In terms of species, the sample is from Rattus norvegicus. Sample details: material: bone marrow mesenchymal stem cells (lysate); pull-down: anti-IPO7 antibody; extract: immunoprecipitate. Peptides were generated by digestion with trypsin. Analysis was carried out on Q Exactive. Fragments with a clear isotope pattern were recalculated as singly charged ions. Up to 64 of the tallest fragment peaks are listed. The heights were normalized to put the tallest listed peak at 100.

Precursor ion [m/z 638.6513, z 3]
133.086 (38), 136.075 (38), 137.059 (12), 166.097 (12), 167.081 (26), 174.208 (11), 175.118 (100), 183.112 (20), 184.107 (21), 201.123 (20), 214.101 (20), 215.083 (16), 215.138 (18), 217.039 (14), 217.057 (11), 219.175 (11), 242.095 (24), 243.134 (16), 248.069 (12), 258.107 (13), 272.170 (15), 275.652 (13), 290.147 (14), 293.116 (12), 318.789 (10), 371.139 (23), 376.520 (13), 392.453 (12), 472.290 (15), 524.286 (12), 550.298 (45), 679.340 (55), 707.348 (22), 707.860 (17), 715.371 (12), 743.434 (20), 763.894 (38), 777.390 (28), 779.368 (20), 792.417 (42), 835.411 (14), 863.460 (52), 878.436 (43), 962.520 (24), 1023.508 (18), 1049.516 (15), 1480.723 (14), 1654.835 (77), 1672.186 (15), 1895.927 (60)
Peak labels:
y1 175.118
y2 290.147
y4 550.298
y4++ 275.652
y5 679.340
y6 792.417
y7 863.460
y8 962.520
y12++ 707.348
y13++ 763.894
y14 1654.835
b2-H2O 242.095
b3-NH3 371.139
int. LE-CO 215.138
int. LE 243.134
Potential peptides:
* QMQLENVSVALEFLDR, carrying a sodium ion in place of a proton (+21.982 Da) at an undetermined site, probability 90%
Precursor neutral mass: 1912.932 Da